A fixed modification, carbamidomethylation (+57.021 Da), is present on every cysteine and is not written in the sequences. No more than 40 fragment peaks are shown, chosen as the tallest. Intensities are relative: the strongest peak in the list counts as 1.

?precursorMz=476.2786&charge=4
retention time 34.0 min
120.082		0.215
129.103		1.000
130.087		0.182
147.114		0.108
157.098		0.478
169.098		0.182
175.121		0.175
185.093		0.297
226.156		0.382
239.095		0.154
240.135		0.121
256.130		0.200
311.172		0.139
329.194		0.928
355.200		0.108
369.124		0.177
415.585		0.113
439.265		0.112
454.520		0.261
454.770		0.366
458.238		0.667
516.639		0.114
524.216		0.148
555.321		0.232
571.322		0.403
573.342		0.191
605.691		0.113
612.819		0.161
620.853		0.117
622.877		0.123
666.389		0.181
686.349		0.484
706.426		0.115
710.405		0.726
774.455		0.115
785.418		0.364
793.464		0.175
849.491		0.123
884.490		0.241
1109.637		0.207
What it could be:
- SPAVKPAAAPKQ(deam)PVGGGQKL	tentative, 60%
- SPAVKPAAAPKQPVGGGQ(deam)KL	speculative, 30%
The peaks do not settle the modification site.
Source protein: Nucleolar and coiled-body phosphoprotein 1 (NOLC1, Q14978) | Taxon: Homo sapiens
Matched peaks, taking the likeliest candidate:
120.082		0.215 "n/a"
129.103		1.000 "n/a"
130.087		0.182 "n/a"
147.114		0.108 "n/a"
157.098		0.478 "a2"
169.098		0.182 "n/a"
175.121		0.175 "n/a"
185.093		0.297 "b2"
226.156		0.382 "n/a"
239.095		0.154 "n/a"
240.135		0.121 "PAA internal"
256.130		0.200 "b3"
311.172		0.139 "PAAA internal"
329.194		0.928 "n/a"
355.200		0.108 "b4"
369.124		0.177 "n/a"
415.585		0.113 "n/a"
439.265		0.112 "n/a"
454.520		0.261 "y19 4+"
454.770		0.366 "y19 4+ M+1"
458.238		0.667 "n/a"
516.639		0.114 "y16 3+"
524.216		0.148 "n/a"
555.321		0.232 "y11 2+"
571.322		0.403 "n/a"
573.342		0.191 "y18 3+"
605.691		0.113 "y19 3+"
612.819		0.161 "n/a"
620.853		0.117 "n/a"
622.877		0.123 "n/a"
666.389		0.181 "n/a"
686.349		0.484 "n/a"
706.426		0.115 "n/a"
710.405		0.726 "y15 2+"
774.455		0.115 "y16 2+"
785.418		0.364 "n/a"
793.464		0.175 "b9"
849.491		0.123 "n/a"
884.490		0.241 "y9"
1109.637		0.207 "y11"

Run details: The sample was taken from Homo sapiens. The technique used to fragment the peptides was HCD.